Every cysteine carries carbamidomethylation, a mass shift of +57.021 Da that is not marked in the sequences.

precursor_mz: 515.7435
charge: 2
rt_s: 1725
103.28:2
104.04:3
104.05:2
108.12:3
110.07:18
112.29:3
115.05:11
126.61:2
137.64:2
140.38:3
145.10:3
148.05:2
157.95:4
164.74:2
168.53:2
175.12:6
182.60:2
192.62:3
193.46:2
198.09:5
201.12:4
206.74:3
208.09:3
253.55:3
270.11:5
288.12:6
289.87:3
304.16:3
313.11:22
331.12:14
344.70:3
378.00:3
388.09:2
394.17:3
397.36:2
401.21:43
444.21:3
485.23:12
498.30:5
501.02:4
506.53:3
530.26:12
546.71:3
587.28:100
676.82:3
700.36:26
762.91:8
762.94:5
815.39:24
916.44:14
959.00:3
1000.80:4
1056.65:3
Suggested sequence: [Carbamyl]-ATDLGEPER
How sure: 0.99
Elemental formula: C41H67N13O18 | Calculated monoisotopic mass: 1029.4727 Da | Source protein: TSC22 domain family protein 1 (TSC22D1, Q15714) | Position in protein: 162-170
Annotation: 175.12: y1 | 304.16: y2 | 401.21: y3 | 530.26: y4 | 587.28: y5 | 700.36: y6 | 815.39: y7 | 916.44: y8 | 115.05: b1 | 331.12: b3 | 444.21: b4 | 198.09: b2-H2O | 313.11: b3-H2O

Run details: Taxon: Homo sapiens. Recorded for this sample: strain: U2OS; material: cells; extract: SUMO-modified peptides enriched; method: Q Exactive HF, fractionated; fraction: fraction 0. Digest: trypsin. Acquired with HCD fragmentation.